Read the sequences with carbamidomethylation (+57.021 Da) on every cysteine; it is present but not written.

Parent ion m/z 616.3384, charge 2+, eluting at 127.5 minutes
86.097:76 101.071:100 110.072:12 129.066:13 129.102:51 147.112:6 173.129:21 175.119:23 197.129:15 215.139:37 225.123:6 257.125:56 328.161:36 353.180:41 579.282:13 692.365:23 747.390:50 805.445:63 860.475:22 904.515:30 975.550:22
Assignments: 147.11 y1 +K; 579.28 y5; 692.37 y6 +I; 805.45 y7 +L; 904.52 y8 +V; 975.55 y9 +A; 129.07 b2 +AG; 257.13 b3 +Q; 328.16 b4 +A; 129.10 y1-H2O; 101.07 a2; 197.13 int IT-H2O; 215.14 int IT; 86.10 immonium L/I
Candidates:
- AGQAVLITEAMK 99%
Chemical formula: C53H94N14O17S
Monoisotopic mass: 1230.6642 Da
Precursor mass error: -1.6 ppm
Matched intensity: 76%
Cleavages seen: 7 of 11
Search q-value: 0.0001
Protein: Pyruvate carboxylase subunit B (pycB, Q88C37)
Taxon: Pseudomonas putida
Neutral mass: 1230.662 Da
Residues whose order the peaks leave open: A1-G2, T8-M11

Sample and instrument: The sample analysed here came from Pseudomonas putida KT2440. Conditions of this sample: strain: PaW85 (KT2440 isogenic); material: whole cells; genotype: truA deletion; medium: M9 glucose + casamino acids; time: mid-log phase. The digestion used trypsin. Measured on LTQ Orbitrap XL.